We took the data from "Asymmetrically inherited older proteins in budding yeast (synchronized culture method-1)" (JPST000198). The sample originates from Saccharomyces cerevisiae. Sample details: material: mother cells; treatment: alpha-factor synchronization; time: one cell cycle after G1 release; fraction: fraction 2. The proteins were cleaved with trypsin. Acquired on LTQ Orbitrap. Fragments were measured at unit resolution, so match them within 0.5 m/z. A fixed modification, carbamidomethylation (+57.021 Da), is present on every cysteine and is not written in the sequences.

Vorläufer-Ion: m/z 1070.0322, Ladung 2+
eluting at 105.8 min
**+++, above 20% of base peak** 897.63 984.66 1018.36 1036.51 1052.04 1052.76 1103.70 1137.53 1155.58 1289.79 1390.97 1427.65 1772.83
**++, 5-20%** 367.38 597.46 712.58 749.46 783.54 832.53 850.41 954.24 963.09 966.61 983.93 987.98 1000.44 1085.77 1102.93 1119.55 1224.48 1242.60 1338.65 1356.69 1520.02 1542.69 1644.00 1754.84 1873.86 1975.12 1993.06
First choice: TIEEFETWLSNADIETLK
Probability: 90%
Runners-up: none
Mods: none
Monoisotopic mass: 2138.0419 Da
Explained intensity: 28%
Bond coverage: 6 of 17
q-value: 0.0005
Measured neutral mass: 2138.050 Da
Ions assigned:
1103.70	y10
1289.79	y11
1036.51	b8
1390.97	y12
1993.06	b17
832.53	b7-H2O
1085.77	y10-H2O
1520.02	y13
850.41	b7
749.46	b6
963.09	y16 2+
1975.12	b17-H2O
954.24	y16-H2O 2+